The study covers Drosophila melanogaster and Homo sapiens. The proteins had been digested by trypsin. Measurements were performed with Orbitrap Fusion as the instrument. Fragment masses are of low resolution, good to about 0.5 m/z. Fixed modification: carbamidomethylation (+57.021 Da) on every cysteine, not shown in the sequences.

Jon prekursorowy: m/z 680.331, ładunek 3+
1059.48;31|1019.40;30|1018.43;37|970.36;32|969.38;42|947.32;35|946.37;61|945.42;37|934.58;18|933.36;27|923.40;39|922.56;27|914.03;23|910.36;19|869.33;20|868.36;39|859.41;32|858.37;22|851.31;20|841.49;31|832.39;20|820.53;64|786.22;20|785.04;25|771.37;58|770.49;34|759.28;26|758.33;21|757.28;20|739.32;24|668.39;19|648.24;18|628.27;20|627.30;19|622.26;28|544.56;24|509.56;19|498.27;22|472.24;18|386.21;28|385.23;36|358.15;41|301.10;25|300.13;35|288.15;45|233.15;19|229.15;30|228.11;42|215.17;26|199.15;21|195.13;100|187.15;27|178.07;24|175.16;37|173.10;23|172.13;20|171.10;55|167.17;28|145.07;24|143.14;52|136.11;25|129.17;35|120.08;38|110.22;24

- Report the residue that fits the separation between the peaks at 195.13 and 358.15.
  For a gap of 163.02, the match is tyrosine (Y), with residue mass 163.06.

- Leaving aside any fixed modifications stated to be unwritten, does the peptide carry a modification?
  No modifications to list.

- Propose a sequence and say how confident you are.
  GHYITDVFHTGYSSWLR [99%]

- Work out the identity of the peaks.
  110.22 = imm H; 120.08 = imm F; 136.11 = imm Y; 167.17 = a2; 175.16 = y1; 195.13 = b2; 288.15 = y2; 358.15 = b3; 627.30 = y10 2+; 648.24 = y5; 758.33 = a7; 785.04 = y13 2+; 841.49 = y14 2+; 851.31 = y7-NH3; 868.36 = y7; 869.33 = y7 13C; 914.03 = y15-H2O 2+; 923.40 = y15 2+; 933.36 = b8; 969.38 = y8; 970.36 = y8 13C

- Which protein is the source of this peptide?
  ubiquitinyl hydrolase 1 (Usp10, Q9W0L7, Drosophila melanogaster), residues 1435 to 1451.

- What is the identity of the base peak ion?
  The ion b2 accounts for m/z 195.13: the first 2 residues (GH), charge 1+.

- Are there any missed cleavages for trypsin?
  No missed cleavages.

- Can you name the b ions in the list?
  b2, b3 and b8.